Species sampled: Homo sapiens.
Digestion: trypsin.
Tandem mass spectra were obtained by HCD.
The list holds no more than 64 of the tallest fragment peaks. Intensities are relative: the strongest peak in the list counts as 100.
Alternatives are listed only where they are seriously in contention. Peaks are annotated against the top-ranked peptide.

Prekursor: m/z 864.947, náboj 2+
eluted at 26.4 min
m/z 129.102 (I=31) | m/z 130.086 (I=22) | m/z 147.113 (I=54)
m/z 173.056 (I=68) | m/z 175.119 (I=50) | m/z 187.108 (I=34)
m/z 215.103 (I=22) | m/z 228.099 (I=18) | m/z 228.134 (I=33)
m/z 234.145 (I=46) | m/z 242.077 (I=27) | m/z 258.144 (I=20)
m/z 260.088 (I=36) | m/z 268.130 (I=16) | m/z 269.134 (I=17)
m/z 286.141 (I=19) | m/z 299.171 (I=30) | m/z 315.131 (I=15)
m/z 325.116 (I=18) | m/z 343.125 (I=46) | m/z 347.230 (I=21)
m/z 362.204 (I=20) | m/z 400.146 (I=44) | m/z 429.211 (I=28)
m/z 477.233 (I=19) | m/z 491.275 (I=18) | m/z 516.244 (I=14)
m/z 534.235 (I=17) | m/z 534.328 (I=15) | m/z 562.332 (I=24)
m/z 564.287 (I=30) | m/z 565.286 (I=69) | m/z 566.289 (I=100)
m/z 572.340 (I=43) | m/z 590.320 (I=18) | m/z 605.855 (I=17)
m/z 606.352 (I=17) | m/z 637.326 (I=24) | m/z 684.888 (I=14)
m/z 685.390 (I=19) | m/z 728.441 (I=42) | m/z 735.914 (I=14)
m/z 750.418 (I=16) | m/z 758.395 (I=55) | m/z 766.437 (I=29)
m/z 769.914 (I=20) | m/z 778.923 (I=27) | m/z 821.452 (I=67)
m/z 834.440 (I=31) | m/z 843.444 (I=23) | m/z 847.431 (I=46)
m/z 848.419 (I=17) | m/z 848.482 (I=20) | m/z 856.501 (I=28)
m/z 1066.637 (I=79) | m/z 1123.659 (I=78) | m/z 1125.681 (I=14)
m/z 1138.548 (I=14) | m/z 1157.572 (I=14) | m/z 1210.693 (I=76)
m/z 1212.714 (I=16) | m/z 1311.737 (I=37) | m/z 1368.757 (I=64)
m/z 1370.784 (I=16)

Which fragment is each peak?
y1+ at 147.113, y2+ at 234.145, y3+ at 347.230, y5+ at 572.340, y6+ at 728.441, y7+ at 856.501, y9+ at 1066.637, y10+ at 1123.659, y10++ at 562.332, y11+ at 1210.693, y11++ at 605.855, y12+ at 1311.737, y13+ at 1368.757, y13++ at 684.888, y15++ at 778.923, b1+ at 173.056, b2+ at 260.088, y1-H2O+ at 129.102, y1-NH3+ at 130.086, y15-H2O++ at 769.914, b2-H2O+ at 242.077, b3-H2O+ at 343.125, b4-H2O+ at 400.146, y11++ M+1 at 606.352, y13++ M+1 at 685.390

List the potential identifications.
(+43.01)-ESTGTSGPLQRPQLSK (confident, 99%)

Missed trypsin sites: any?
None present.

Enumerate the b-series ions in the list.
b1 and b2.